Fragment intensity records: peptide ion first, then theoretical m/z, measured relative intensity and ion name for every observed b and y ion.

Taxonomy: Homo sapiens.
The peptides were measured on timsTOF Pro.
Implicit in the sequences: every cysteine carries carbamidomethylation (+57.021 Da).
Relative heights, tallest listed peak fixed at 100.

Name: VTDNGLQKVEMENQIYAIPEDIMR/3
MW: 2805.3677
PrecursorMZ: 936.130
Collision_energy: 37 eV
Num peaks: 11
760.366 66 y6
793.878 100 b14^2+
850.420 64 b15^2+
856.452 42 b8
944.487 39 y8
955.521 25 b9
967.470 67 b17^2+
1024.012 53 b18^2+
1084.563 52 b10
1107.550 27 y9
1246.120 34 y21^2+

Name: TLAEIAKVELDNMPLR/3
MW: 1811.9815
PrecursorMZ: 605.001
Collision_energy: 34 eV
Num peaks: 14
286.176 32 b3
385.256 59 y3
516.296 57 y4
630.339 53 y5
643.350 100 y11^2+
699.892 65 y12^2+
714.874 72 b13^2+
745.366 30 y6
799.932 26 y14^2+
856.474 59 y15^2+
858.450 30 y7
987.493 20 y8
1086.561 54 y9
1214.656 28 y10

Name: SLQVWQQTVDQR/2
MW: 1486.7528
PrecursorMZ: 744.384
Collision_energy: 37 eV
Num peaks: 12
303.178 87 y2
329.182 48 b3
418.204 45 y3
428.250 62 b4
614.330 55 b5
618.321 49 y5
746.379 100 y6
870.447 39 b7
874.438 43 y7
1060.517 57 y8
1159.585 19 y9
1287.644 46 y10

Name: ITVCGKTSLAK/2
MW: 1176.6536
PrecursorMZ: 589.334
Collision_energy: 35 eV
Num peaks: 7
474.238 69 b4
531.260 100 b5
659.354 58 b6
847.434 83 b8
864.461 57 y8
960.518 44 b9
1031.555 86 b10

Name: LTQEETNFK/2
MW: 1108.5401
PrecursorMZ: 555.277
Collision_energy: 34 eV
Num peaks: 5
509.272 100 y4
638.314 47 y5
767.357 51 y6
895.416 68 y7
996.463 55 y8

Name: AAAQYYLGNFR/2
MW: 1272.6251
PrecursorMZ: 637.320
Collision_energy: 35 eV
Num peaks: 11
342.177 51 b4
493.252 36 y4
505.241 16 b5
606.336 43 y5
668.304 62 b6
769.399 100 y6
781.388 34 b7
932.462 44 y7
1060.521 42 y8
1131.558 24 y9
1202.595 44 y10

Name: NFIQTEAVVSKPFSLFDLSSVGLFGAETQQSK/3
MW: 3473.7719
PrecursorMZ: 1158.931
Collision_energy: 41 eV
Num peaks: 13
234.145 56 y2
490.262 66 y4
720.352 56 y6
791.389 45 y7
804.389 61 b7
848.411 45 y8
904.983 70 b16^2+
995.479 38 y9
1002.525 74 b9
1007.510 57 y19^2+
1155.604 50 b21^2+
1165.585 66 y11
1314.191 100 b24^2+

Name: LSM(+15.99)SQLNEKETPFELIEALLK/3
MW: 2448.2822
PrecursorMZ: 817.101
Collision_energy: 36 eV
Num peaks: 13
435.191 48 b4
563.249 53 b5
588.782 80 b10^2+
639.306 100 b11^2+
686.445 64 y6
761.366 9 b13^2+
799.529 62 y7
887.485 73 y15^2+
919.419 40 b8
928.571 41 y8
944.027 68 y16^2+
1168.606 46 y20^2+
1172.693 30 y10

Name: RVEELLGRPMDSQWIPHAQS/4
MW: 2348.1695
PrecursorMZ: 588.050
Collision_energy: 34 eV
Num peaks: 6
193.113 8 b3^2+
514.262 81 b4
539.257 53 y5
648.840 100 b11^2+
652.341 62 y6
756.385 96 b13^2+

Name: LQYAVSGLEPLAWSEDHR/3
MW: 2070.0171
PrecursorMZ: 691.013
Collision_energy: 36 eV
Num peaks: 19
242.150 41 b2
312.178 89 y2
405.213 70 b3
427.205 51 y3
555.770 88 y9^2+
556.247 71 y4
575.319 51 b5
643.279 42 y5
662.351 61 b6
705.344 100 y12^2+
748.860 33 y13^2+
829.359 35 y6
833.913 61 y15^2+
900.396 30 y7
915.444 81 y16^2+
961.499 42 b9
1013.480 46 y8
1110.533 50 y9
1239.575 50 y10

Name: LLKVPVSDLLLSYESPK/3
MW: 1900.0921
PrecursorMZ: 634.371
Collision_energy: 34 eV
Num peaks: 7
331.198 53 y3
454.339 65 b4
623.304 10 y5
650.460 63 b6
710.336 77 y6
823.420 100 y7
965.603 65 b9

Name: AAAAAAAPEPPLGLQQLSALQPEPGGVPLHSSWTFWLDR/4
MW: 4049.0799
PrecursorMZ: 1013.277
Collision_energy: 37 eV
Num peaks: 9
356.193 44 b5
427.230 84 b6
498.267 90 b7
724.359 90 y11^2+
1041.016 56 y18^2+
1197.105 53 y21^2+
1201.658 64 b14
1240.621 53 y22^2+
1297.164 100 y23^2+

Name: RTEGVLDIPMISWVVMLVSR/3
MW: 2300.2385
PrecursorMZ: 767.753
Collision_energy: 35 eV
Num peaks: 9
595.342 69 y10^2+
656.850 83 b12^2+
709.388 76 y12^2+
803.481 17 y7
884.484 100 b8
981.536 7 b9
989.560 29 y8
1076.592 44 y9
1312.693 33 b12